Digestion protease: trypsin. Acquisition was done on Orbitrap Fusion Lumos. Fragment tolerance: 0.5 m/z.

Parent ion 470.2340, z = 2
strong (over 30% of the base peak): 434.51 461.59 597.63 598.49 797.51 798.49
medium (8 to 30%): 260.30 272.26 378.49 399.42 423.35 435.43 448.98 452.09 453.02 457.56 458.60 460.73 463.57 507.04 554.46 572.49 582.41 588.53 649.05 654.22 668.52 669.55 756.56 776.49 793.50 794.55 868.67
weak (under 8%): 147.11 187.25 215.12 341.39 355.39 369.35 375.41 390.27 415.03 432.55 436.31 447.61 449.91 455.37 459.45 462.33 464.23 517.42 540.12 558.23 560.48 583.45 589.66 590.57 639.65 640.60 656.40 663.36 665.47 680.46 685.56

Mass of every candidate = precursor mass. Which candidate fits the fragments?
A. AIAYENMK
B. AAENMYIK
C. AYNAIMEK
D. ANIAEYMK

B, that is, AAENMYIK. A count of matched b and y ions gives 5 for A, 13 for B, 5 for C and 4 for D.

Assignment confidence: very strong
Ions assigned:
y1 147.11
y2 260.30
b3 272.26
b4-NH3 369.35
y6++ 399.42
y3 423.35
parent-H2O++ 461.59
b5 517.42
y4 554.46
b6-NH3 663.36
y5 668.52
y5 isotope 669.55
b6 680.46
b7-NH3 776.49
b7 793.50
b7 isotope 794.55
y6 797.51
y6 isotope 798.49
y7 868.67